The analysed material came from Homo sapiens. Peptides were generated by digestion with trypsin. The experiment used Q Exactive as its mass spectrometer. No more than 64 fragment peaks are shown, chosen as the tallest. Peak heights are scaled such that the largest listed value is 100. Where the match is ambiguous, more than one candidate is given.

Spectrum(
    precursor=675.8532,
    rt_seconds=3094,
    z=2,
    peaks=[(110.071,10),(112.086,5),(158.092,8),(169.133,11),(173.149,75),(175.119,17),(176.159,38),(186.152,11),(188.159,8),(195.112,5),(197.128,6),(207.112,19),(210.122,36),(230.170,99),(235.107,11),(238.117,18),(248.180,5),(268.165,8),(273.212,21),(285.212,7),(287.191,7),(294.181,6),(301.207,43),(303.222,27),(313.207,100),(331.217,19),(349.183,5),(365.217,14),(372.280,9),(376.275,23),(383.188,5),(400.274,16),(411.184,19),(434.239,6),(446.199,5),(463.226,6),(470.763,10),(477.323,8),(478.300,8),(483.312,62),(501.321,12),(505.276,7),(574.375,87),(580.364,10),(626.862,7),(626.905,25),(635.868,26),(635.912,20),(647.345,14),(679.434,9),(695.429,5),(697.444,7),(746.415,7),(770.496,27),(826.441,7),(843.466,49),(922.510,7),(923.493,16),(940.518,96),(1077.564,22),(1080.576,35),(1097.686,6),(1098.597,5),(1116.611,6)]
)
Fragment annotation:
  175.12 y1 +R
  349.18 y3 +SS
  463.23 y4 +N
  647.35 y6 +AL
  746.42 y7 +V
  843.47 y8 +P
  940.52 y9 +P
  470.76 y9++
  411.18 b1 +[TMT6plex]-T[Phospho]
  158.09 y1-NH3
  446.20 y4-NH3
  826.44 y8-NH3
  922.51 y9-H2O
  923.49 y9-NH3
  383.19 a1
  626.86 parent-H3PO4++
  268.17 int. PVA
  294.18 int. PPV
  365.22 int. PPVA
  478.30 int. PPVAL
  112.09 Imm-R-NH3
  230.17 intact tag
Leading candidate: [TMT6plex]-T[Phospho]PPVALNSSR, 0.99
Mass error: +0.8 ppm
Intensity explained: 31%
Bond coverage: 7 of 9
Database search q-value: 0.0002
Protein match: Serine/arginine repetitive matrix protein 2 (SRRM2, Q9UQ35)
Order taken from the database: A5-L6